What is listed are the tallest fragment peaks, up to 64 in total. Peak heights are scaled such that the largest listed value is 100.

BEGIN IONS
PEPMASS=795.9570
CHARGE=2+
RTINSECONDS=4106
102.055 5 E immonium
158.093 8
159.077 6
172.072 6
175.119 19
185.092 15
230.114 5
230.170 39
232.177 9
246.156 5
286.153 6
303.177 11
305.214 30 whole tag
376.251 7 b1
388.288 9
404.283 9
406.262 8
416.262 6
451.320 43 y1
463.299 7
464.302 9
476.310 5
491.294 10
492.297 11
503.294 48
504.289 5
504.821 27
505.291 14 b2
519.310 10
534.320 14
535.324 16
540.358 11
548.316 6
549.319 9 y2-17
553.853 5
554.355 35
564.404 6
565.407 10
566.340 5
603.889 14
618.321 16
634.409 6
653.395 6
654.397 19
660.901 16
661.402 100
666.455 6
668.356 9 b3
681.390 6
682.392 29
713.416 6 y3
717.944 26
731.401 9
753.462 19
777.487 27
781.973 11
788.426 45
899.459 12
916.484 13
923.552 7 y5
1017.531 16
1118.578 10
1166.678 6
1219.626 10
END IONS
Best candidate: (tmtpro)-AEYPIFDK(tmtpro) [fairly confident]
Mods: a TMTpro tag on the N-terminus and a TMTpro tag on K8 | Molecular formula: C63[13C]14H117N11[15N]4O20 | Calculated mass: 1589.8950 Da | Precursor mass error: +2.8 ppm | Cleavages seen: 5 of 7 | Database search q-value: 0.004 | Observed mass: 1589.899 Da | Order taken from the database: P4-I5, F6-D7

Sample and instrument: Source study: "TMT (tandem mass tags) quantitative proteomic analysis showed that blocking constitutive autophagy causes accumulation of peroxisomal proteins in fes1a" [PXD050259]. The sample originates from Arabidopsis thaliana. Protease: trypsin. The spectra come from Q Exactive HF, and fragmentation was by HCD.